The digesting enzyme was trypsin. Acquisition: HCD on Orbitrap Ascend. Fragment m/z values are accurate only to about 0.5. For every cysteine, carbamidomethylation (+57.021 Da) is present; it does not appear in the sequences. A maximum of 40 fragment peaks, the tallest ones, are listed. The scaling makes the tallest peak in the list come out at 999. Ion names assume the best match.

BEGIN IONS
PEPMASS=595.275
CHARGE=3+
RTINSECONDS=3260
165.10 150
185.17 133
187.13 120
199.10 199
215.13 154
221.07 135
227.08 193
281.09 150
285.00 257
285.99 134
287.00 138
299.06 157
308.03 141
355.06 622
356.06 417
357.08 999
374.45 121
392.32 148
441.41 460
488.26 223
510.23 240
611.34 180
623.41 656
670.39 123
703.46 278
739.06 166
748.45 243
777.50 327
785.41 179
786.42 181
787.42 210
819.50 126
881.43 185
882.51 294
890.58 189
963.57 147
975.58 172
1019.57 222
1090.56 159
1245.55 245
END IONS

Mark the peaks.
y1 185.17, y5 611.34, y6 748.45, y7 819.50, y8 890.58, y9 1019.57, y11 1245.55, y11^2 623.41, y12^2 703.46, y13^2 739.06, b2 308.03, b12-H2O^2 670.39

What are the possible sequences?
FCACPEEAAHALELR[+10.0083] 99%

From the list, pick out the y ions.
y1, y5, y6, y7, y8, y9, y11, y12 and y13.

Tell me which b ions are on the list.
b2.